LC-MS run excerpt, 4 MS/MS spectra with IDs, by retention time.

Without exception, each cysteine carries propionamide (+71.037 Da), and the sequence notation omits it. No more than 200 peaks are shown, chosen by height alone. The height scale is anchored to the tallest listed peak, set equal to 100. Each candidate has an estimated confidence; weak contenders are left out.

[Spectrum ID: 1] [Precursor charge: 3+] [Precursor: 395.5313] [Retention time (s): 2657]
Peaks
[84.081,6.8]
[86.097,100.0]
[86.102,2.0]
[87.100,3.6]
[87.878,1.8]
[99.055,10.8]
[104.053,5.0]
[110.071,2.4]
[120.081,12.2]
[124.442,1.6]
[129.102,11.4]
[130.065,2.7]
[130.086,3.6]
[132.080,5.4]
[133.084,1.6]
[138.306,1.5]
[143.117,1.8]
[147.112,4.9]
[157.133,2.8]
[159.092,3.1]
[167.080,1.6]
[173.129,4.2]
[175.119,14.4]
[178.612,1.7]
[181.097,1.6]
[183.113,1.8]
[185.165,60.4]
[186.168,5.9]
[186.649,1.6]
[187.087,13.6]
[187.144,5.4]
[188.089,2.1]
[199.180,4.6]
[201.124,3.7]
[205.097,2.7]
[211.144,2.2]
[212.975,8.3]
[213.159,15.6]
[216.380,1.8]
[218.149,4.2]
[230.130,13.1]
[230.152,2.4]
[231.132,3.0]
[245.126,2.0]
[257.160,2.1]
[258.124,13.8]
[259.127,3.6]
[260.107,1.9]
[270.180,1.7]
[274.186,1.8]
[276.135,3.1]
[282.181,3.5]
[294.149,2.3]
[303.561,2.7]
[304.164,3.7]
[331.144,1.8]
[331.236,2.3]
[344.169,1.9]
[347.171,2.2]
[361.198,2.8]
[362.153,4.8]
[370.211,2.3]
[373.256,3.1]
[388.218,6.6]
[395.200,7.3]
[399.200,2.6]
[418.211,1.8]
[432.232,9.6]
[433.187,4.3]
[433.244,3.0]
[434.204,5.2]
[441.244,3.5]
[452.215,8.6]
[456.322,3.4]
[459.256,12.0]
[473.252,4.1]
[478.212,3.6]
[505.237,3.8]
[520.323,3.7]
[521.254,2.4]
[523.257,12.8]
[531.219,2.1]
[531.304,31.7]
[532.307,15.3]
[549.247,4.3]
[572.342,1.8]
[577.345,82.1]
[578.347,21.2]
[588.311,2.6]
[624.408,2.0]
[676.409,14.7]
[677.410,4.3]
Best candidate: FGMAAALAGTM[Oxidation]K
Match confidence: firm, 99%
Lower-ranked matches: -
Modified residues: oxidation on M11
Protein match: Very long-chain specific acyl-CoA dehydrogenase, mitochondrial (ACADVL, P48818)
Protein positions: 342-353
Protein's organism: Bos taurus
Order not fixed by the main ion series: F1-G2, M3-A5, G9-T10
Fragment matches:
ion	m/z
imm K-17	84.08
imm L/I	86.10
imm L/I iso1	87.10
imm M	104.05
imm F	120.08
y1-18	129.10
y1-17	130.09
y1	147.11
b2-18	187.09
b2-18 iso1	188.09
b2	205.10
y2-64	230.15
int GMA	260.11
y2-18	276.14
y2	294.15
int GMAA	331.14
y4-64	388.22
y4-18	434.20
y4	452.22
y5-64	459.26
b5	478.21
y5-18	505.24
a6	521.25
y5	523.26
b6	549.25
y6-64	572.34

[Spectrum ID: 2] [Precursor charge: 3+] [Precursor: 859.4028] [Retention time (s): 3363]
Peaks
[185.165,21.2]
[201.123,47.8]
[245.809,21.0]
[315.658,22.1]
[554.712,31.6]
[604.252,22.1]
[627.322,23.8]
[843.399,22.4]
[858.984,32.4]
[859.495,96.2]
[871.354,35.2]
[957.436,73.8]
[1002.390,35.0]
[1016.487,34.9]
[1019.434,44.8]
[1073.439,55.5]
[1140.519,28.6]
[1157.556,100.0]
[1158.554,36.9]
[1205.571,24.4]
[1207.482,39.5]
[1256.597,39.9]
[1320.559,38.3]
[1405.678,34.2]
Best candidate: YM[Oxidation]NGHSDVVMGLVSLNSESLHDR
Match confidence: good, 90%
Lower-ranked matches: -
Modified residues: oxidation on M2
Order not fixed by the main ion series: Y1-V9, M10-G11, S14-L15, S17-E18, S19-R23
Fragment matches:
ion	m/z
int SL	201.12
b11^2	604.25
y5	627.32
y7	843.40
y8	957.44
b9-17	1002.39
b9	1019.43
y10-17	1140.52
y10	1157.56
y10 iso1	1158.55
b11	1207.48
b12	1320.56

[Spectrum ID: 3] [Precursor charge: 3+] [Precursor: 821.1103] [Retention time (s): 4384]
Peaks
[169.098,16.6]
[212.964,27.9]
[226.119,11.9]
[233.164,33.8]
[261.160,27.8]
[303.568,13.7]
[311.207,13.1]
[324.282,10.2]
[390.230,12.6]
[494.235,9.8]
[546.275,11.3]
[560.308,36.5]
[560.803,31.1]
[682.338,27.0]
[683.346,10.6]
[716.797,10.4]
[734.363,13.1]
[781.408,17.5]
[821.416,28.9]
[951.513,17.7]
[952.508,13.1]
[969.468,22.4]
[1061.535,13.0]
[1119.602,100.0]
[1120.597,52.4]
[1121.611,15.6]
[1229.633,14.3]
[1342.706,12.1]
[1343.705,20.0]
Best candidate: IFLSGWKDNPALPAGLVYEGVSK
Match confidence: good, 90%
Lower-ranked matches: -
Modified residues: none
Protein match: Indoleamine 2,3-dioxygenase 2 (IDO2, E1BPE1)
Protein positions: 236-258
Protein's organism: Bos taurus
Order not fixed by the main ion series: I1-F2, L3-N9, P10-A11, P13-A14, G15-L16, Y18-E19, G20-K23
Fragment matches:
ion	m/z
int PA	169.10
int PAG	226.12
a2	233.16
b2	261.16
y4	390.23
y11^2	560.31
y6	682.34
y6 iso1	683.35
y7	781.41
y9	951.51
b9	1061.54
y11	1119.60
y11 iso1	1120.60
b11	1229.63
b12	1342.71

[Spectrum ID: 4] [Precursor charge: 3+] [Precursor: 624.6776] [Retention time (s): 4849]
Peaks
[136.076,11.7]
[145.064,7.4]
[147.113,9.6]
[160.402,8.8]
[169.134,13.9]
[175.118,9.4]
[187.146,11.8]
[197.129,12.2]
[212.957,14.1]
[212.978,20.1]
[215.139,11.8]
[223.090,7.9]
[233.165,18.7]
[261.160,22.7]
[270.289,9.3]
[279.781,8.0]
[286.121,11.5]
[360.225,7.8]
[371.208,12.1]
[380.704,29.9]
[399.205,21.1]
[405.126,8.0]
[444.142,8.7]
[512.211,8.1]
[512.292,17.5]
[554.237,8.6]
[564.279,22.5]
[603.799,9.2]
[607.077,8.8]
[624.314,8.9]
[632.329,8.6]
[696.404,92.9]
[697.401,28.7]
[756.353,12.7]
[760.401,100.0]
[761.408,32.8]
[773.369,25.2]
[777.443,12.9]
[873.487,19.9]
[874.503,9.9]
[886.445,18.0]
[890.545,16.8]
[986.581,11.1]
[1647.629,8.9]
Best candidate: ITMAAPGMILLPVLM[Oxidation]ER
Match confidence: good, 90%
Lower-ranked matches: -
Modified residues: oxidation on M15
Protein match: Sideroflexin-2 (SFXN2, Q5EA43)
Protein positions: 233-249
Protein's organism: Bos taurus
Order not fixed by the main ion series: I1-T2, M3-M8, P12-V13, L14-E16
Fragment matches:
ion	m/z
y1	175.12
a2	187.15
b2-18	197.13
b2	215.14
int PGM	286.12
y6^2	380.70
b4-18	399.21
int PGMIL	512.29
y4	564.28
y6-64	696.40
y6	760.40
y6 iso1	761.41
b8	773.37
y7	873.49
b9	886.45
y8	986.58

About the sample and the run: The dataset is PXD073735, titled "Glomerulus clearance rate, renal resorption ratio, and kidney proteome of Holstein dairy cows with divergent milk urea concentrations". The sample under study is from Bos taurus. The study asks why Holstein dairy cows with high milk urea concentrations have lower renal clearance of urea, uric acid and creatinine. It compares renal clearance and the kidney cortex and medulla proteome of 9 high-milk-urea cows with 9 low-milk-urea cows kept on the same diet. The sample: strain: German Holstein; material: kidney cortex and medulla; medium: total mixed ration, 15% crude protein. Proteolysis was carried out with trypsin. Instrument for these spectra: Q Exactive HF.